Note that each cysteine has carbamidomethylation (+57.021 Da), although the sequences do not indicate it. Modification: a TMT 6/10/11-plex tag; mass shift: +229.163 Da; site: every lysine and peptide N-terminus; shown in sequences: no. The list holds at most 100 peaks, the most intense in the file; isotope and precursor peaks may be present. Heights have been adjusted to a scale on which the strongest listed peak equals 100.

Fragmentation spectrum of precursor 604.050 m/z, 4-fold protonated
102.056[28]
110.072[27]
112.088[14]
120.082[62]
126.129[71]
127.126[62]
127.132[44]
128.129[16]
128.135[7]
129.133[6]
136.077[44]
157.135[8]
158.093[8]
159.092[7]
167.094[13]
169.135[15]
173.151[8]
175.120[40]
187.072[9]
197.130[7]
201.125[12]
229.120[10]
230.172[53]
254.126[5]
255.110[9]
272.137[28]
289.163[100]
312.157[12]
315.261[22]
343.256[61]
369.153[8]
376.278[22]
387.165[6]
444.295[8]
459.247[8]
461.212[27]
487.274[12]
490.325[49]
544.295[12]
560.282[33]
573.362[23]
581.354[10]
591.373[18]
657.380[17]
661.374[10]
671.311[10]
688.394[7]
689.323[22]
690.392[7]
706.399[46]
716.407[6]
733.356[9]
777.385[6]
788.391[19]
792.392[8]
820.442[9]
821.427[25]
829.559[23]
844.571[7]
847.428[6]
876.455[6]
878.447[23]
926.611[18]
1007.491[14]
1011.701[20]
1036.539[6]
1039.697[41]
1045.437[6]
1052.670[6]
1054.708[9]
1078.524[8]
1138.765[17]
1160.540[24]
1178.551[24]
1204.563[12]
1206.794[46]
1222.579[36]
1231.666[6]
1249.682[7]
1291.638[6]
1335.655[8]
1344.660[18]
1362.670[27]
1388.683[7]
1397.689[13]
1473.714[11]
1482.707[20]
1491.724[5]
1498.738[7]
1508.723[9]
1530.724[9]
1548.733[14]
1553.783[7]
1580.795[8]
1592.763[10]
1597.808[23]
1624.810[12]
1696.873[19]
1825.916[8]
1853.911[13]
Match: no reliable match
Precursor neutral mass: 2412.171 Da

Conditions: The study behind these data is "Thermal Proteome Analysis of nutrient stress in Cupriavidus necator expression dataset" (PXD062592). The sample was taken from Cupriavidus necator H16. Sample details: strain: H16; material: cells. The protein sample was treated with trypsin for digestion. Acquired on Q Exactive. Processing: isotope clusters collapsed and converted to charge 1; other peaks left as measured.